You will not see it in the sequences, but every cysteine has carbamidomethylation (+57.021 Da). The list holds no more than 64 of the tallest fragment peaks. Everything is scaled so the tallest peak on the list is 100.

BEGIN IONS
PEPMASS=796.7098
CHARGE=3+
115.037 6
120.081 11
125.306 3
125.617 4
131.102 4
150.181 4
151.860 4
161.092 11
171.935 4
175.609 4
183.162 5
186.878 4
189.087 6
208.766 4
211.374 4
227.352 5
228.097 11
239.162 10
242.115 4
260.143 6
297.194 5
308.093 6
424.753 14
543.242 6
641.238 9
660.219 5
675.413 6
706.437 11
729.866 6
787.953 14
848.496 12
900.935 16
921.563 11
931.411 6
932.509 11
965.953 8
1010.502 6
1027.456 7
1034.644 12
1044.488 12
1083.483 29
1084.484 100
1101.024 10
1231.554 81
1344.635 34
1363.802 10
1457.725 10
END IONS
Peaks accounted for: 120.081 [imm. F] | 161.092 [a2] | 189.087 [b2] | 228.097 [b3-H2O] | 900.935 [y14^2+] | 931.411 [b9] | 1027.456 [b10-NH3] | 1044.488 [b10] | 1084.484 [y8] | 1231.554 [y9] | 1344.635 [y10] | 1457.725 [y11]
Candidates, best first:
#1 TSGNVEDDLIIFPDDCEFK[Label:13C(6)15N(2)]R[Label:13C(6)15N(4)] [0.90]
Theoretical neutral mass: 2387.1070 Da
Precursor error: +0.2 ppm
Matched intensity: 53%
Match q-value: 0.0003
Protein: Proteasomal ubiquitin receptor ADRM1 (ADRM1, Q16186)
Protein positions: 65-84
Precursor neutral mass: 2387.108 Da

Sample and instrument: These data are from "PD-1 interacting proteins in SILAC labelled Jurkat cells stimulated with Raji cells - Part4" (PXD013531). Sample: Homo sapiens. Sample details: strain: Jurkat T cells with heavy-labelled Raji B cells; material: PD-1-OST affinity-purified complexes from cell lysate; extract: Strep-Tactin affinity purification. Digestion was done with trypsin. Recorded on Orbitrap Fusion Lumos. These are deconvoluted peaks, so an ion of higher charge, the precursor included, can appear at its 1+ m/z.